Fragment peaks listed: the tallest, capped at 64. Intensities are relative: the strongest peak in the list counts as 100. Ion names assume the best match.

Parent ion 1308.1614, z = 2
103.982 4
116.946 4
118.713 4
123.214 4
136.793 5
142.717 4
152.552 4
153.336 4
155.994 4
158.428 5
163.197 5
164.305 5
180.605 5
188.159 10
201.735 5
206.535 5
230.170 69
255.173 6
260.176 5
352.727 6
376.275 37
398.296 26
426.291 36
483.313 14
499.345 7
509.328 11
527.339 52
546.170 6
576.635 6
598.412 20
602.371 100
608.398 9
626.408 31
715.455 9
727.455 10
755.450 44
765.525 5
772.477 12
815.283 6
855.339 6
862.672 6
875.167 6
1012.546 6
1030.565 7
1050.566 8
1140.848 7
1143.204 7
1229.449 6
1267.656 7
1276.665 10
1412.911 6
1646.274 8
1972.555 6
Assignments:
230.170 tag ion
376.275 y1
398.296 a2
426.291 b2
499.345 a3
509.328 b3-H2O
527.339 b3
598.412 a4
602.371 y3
608.398 b4-H2O
626.408 b4
715.455 y4
727.455 a5
755.450 b5
772.477 y5
1012.546 y7-H2O
1030.565 y7
1050.566 b8-CH4SO
Leading candidate: (tmt)-PVTVEPM(ox)DQLDDEEGLPEK(tmt) [80%] / (tmt)-PVTVEP(ox)MDQLDDEEGLPEK(tmt) [15%]
From protein: Non-POU domain-containing octamer-binding protein (Nono, Q99K48)
Measured neutral mass: 2614.308 Da

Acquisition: The analysed material came from Mus musculus. Organ cryosections UV-crosslinked (254 nm) or not, lysed, poly(A) RNPs captured on LNA2.T beads and RNase-eluted; SP3 digestion, TMT10plex labelling, high-pH fractionation; nano-LC C18 on Orbitrap Fusion Lumos, positive DDA. Recorded for this sample: strain: C57BL/6J; genotype: wild type. Protease used: trypsin. The data come from Orbitrap Fusion Lumos.